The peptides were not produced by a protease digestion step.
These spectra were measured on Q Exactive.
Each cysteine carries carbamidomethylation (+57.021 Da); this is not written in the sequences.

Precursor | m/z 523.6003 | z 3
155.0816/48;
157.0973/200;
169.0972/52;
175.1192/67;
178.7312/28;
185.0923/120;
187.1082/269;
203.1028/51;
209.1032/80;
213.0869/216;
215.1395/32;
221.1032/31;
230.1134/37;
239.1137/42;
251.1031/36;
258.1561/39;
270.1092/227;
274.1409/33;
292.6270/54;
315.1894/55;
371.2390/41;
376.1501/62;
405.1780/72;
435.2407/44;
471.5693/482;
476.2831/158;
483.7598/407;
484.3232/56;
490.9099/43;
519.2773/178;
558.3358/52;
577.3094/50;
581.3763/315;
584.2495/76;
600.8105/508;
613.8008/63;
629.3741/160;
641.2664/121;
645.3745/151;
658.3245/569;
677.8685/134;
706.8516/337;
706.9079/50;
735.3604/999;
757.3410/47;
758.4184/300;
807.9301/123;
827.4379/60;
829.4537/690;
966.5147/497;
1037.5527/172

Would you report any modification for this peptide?
Nope.

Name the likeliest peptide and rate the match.
VGPDYAHAEARKSPA (0.99)

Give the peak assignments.
mz,ion
187.1082,y2 +PA
274.1409,y3 +S
558.3358,y5 +RK
629.3741,y6 +A
315.1894,y6++
758.4184,y7 +E
829.4537,y8 +A
966.5147,y9 +H
483.7598,y9++
1037.5527,y10 +A
519.2773,y10++
600.8105,y11++ +Y
658.3245,y12++ +D
706.8516,y13++ +P
471.5693,y13+++
735.3604,y14++ +G
157.0973,b2 +VG
169.0972,y2-H2O
155.0816,internal-GP
185.0923,internal-SP
209.1032,internal-AH
213.0869,internal-PD
270.1092,internal-GPD
376.1501,internal-PDY
584.2495,internal-PDYAH